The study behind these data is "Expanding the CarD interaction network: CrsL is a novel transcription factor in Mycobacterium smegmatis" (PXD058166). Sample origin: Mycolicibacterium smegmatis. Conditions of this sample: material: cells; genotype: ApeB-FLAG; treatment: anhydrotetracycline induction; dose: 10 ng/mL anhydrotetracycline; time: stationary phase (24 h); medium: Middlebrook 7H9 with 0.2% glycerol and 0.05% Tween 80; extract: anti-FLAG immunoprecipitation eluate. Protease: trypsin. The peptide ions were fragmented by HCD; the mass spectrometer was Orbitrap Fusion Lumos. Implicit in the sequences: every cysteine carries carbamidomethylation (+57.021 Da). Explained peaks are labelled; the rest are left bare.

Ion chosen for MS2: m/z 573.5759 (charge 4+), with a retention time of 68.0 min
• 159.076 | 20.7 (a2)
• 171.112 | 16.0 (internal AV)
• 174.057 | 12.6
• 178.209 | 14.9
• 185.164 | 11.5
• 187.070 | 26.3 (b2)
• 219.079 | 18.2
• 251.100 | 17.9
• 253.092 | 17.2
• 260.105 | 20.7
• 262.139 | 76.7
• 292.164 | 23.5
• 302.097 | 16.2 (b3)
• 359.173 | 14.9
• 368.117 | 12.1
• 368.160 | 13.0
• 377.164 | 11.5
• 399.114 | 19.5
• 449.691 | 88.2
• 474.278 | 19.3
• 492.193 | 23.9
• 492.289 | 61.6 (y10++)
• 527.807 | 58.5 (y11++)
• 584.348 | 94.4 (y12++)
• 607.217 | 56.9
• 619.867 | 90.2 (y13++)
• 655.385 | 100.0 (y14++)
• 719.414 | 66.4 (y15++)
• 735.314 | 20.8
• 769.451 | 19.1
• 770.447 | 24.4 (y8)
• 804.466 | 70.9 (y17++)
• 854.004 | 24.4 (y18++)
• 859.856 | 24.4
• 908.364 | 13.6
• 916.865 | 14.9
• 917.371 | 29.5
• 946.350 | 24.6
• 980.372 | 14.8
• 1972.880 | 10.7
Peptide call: GEDAVLVAVQAALAGRPGVLTGAR
Conf.: probable, 90%
Other possibilities: n/a
Mods: none
Calculated monoisotopic mass: 2290.2757 Da
Share of listed intensity explained: 51%
Bonds covered: 11 of 23
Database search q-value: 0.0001
Source protein: Decaprenylphosphoryl-5-phosphoribose phosphatase (MSMEG_6402, A0R627)
Protein positions: 7-30
Protein's organism: Mycolicibacterium smegmatis